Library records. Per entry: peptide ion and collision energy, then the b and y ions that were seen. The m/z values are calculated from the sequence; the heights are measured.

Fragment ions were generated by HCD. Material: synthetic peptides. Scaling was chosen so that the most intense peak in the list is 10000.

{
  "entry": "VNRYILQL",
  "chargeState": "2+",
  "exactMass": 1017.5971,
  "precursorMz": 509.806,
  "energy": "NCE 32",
  "mzs": [132.102, 260.160, 267.145, 323.687, 370.220, 373.245, 380.229, 533.283, 646.367, 759.451, 805.493, 887.510, 919.536],
  "intensities": [2600, 1200, 200, 400, 1500, 200, 400, 2700, 9399, 10000, 500, 3101, 800],
  "label": ["y1+", "y2+", "b4++", "b5++", "b3+", "y3+", "b6++", "b4+", "b5+", "b6+", "y6+", "b7+", "y7+"]
}

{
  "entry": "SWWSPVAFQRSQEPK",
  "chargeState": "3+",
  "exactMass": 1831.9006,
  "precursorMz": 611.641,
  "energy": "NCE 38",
  "mzs": [147.113, 244.166, 274.119, 373.208, 460.198, 510.267, 545.786, 588.299, 595.320, 643.846, 687.362, 744.400, 780.402, 872.458, 1019.527, 1090.564, 1189.632, 1286.685, 1373.717],
  "intensities": [2000, 10000, 8198, 200, 200, 400, 1300, 500, 700, 5098, 2700, 800, 400, 1400, 3201, 5400, 1700, 2300, 200],
  "label": ["y1+", "y2+", "b2+", "y3+", "b3+", "y8++", "y9++", "y5+", "y10++", "y11++", "y12++", "y6+", "y13++", "y7+", "y8+", "y9+", "y10+", "y11+", "y12+"]
}

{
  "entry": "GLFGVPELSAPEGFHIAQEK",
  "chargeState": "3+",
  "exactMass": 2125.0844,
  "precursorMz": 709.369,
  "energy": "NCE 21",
  "mzs": [171.113, 318.181, 375.203, 474.271, 657.328, 713.870, 826.918, 876.452, 904.963, 978.497, 1155.579],
  "intensities": [200, 200, 800, 2100, 200, 200, 10000, 300, 800, 400, 300],
  "label": ["b2+", "b3+", "b4+", "b5+", "y12++", "y13++", "y15++", "y16++", "y17++", "y18++", "y10+"]
}

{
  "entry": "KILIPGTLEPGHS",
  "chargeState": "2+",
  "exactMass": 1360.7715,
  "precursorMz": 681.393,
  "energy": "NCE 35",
  "mzs": [242.186, 243.109, 300.130, 355.270, 397.183, 447.719, 468.354, 526.226, 639.310, 740.357, 797.379, 894.432, 965.603, 1007.516, 1120.600],
  "intensities": [800, 2000, 600, 1700, 10000, 500, 1899, 500, 200, 100, 300, 3999, 200, 300, 300],
  "label": ["b2+", "y2+", "y3+", "b3+", "y4+", "y9++", "b4+", "y5+", "y6+", "y7+", "y8+", "y9+", "b9+", "y10+", "y11+"]
}

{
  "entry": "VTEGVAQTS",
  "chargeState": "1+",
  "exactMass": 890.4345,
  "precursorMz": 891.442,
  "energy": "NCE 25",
  "mzs": [106.050, 201.123, 207.098, 330.166, 335.156, 387.187, 406.193, 486.256, 505.262, 557.293, 562.283, 685.352, 691.326, 786.399, 792.373],
  "intensities": [200, 500, 500, 400, 2900, 5801, 3000, 8101, 900, 7402, 1899, 10000, 3301, 6699, 700],
  "label": ["y1+", "b2+", "y2+", "b3+", "y3+", "b4+", "y4+", "b5+", "y5+", "b6+", "y6+", "b7+", "y7+", "b8+", "y8+"]
}

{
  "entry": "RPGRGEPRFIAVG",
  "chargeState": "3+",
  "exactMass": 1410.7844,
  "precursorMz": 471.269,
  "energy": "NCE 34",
  "mzs": [175.108, 234.146, 246.145, 254.161, 262.656, 311.183, 327.178, 375.704, 380.229, 453.754, 527.289, 579.823, 583.831, 619.349, 628.349, 653.348, 759.451, 945.515],
  "intensities": [3547, 1936, 323, 645, 645, 323, 7256, 484, 2581, 645, 968, 323, 1451, 4033, 10000, 484, 5161, 645],
  "label": ["y2+", "b4++", "y3+", "b2+", "b5++", "b3+", "b6++", "b7++", "y7++", "b8++", "b9++", "y11++", "b10++", "b11++", "y12++", "b6+", "y7+", "y9+"]
}

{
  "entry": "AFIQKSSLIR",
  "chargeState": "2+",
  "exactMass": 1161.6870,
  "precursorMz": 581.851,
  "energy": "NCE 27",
  "mzs": [175.119, 219.113, 288.203, 332.197, 352.227, 401.287, 416.256, 460.255, 472.798, 488.319, 546.332, 575.351, 588.350, 675.382, 703.446, 831.505, 875.499, 944.589, 988.583],
  "intensities": [1899, 7300, 500, 2600, 400, 400, 2100, 1000, 10000, 1600, 3799, 9800, 300, 400, 8701, 9302, 300, 3501, 400],
  "label": ["y1+", "b2+", "y2+", "b3+", "y6++", "y3+", "y7++", "b4+", "y8++", "y4+", "y9++", "y5+", "b5+", "b6+", "y6+", "y7+", "b8+", "y8+", "b9+"]
}

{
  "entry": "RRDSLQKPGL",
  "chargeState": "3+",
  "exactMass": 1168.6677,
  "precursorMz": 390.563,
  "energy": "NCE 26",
  "mzs": [132.102, 157.108, 189.123, 214.622, 258.138, 286.176, 314.680, 378.709, 414.271, 428.236, 442.757, 491.283, 519.794, 542.330, 655.414, 742.446, 756.411],
  "intensities": [555, 278, 278, 4583, 417, 3472, 278, 1389, 555, 139, 10000, 278, 1945, 972, 139, 972, 278],
  "label": ["y1+", "b2++", "y2+", "b3++", "b4++", "y3+", "b5++", "b6++", "y4+", "b3+", "b7++", "b8++", "b9++", "y5+", "y6+", "y7+", "b6+"]
}

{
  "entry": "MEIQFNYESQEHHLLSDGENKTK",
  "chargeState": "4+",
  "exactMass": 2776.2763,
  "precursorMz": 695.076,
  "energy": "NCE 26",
  "mzs": [248.160, 261.090, 338.685, 374.174, 490.298, 496.256, 502.233, 552.798, 574.952, 596.267, 617.966, 621.328, 649.301, 672.320, 676.362, 689.857, 710.335, 754.379, 759.357, 763.344, 791.389, 802.044, 818.408, 839.738, 861.924, 877.731, 878.421, 882.753, 926.445, 991.505, 1007.977, 1064.998, 1138.533, 1144.500, 1202.562],
  "intensities": [300, 10000, 400, 1899, 300, 300, 1200, 200, 700, 200, 400, 600, 400, 1500, 1300, 600, 1700, 1100, 4500, 400, 900, 3701, 900, 7202, 2800, 1000, 1801, 2000, 3000, 600, 2400, 2100, 3501, 300, 400],
  "label": ["y2+", "b2+", "y6++", "b3+", "y4+", "y9++", "b4+", "y10++", "y15+++", "b14+++", "y16+++", "y11++", "b5+", "y17+++", "y6+", "y12++", "y18+++", "y13++", "y19+++", "b6+", "y7+", "y20+++", "y14++", "y21+++", "y15++", "b22+++", "y8+", "y22+++", "y16++", "y9+", "y17++", "y18++", "y19++", "b19++", "y20++"]
}

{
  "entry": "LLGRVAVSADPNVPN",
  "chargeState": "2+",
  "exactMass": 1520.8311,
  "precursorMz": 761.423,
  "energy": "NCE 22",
  "mzs": [230.114, 329.182, 540.278, 597.336, 610.404, 646.870, 655.305, 695.396, 709.472, 813.374, 867.541, 982.568, 1193.664, 1292.732],
  "intensities": [10000, 300, 800, 1400, 200, 2700, 200, 200, 600, 200, 300, 1100, 300, 4399],
  "label": ["y2+", "y3+", "y5+", "b12++", "b6+", "b13++", "y6+", "b14++", "b7+", "y8+", "b9+", "b10+", "b12+", "b13+"]
}

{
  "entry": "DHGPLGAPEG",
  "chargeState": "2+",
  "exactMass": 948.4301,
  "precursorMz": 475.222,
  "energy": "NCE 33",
  "mzs": [205.082, 253.093, 302.135, 310.115, 324.659, 373.185, 520.251, 577.273, 648.310],
  "intensities": [600, 1500, 9302, 1500, 500, 500, 800, 2200, 10000],
  "label": ["y2+", "b2+", "y3+", "b3+", "b7++", "b8++", "b5+", "b6+", "b7+"]
}

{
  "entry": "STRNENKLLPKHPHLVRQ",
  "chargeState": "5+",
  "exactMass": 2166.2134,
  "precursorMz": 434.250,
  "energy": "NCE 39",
  "mzs": [147.076, 189.087, 303.178, 326.698, 371.221, 375.224, 385.216, 402.246, 415.709, 443.754, 459.231, 472.251, 507.801, 515.330, 528.793, 556.328, 588.274, 612.870, 652.389, 702.317, 749.442, 830.411, 886.501, 943.496, 1014.596, 1056.580],
  "intensities": [1400, 600, 1899, 3401, 600, 2300, 600, 4700, 200, 900, 1899, 1801, 200, 6401, 300, 900, 1801, 200, 3501, 1899, 10000, 1300, 1100, 200, 300, 200],
  "label": ["y1+", "b2+", "y2+", "y5++", "y9+++", "y6++", "b10+++", "y3+", "b7++", "y7++", "b4+", "b8++", "y8++", "y4+", "b9++", "y9++", "b5+", "y10++", "y5+", "b6+", "y6+", "b7+", "y7+", "b8+", "y8+", "b9+"]
}

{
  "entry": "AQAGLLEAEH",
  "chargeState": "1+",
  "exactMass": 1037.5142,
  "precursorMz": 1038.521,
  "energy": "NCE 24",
  "mzs": [156.077, 200.103, 271.140, 285.119, 328.162, 356.156, 441.246, 485.199, 554.330, 598.283, 683.372, 711.367, 754.409, 768.389, 839.426, 883.452, 967.484],
  "intensities": [1200, 400, 200, 800, 400, 4199, 2300, 5698, 2500, 4299, 4500, 900, 5698, 3000, 4399, 10000, 200],
  "label": ["y1+", "b2+", "b3+", "y2+", "b4+", "y3+", "b5+", "y4+", "b6+", "y5+", "b7+", "y6+", "b8+", "y7+", "y8+", "b9+", "y9+"]
}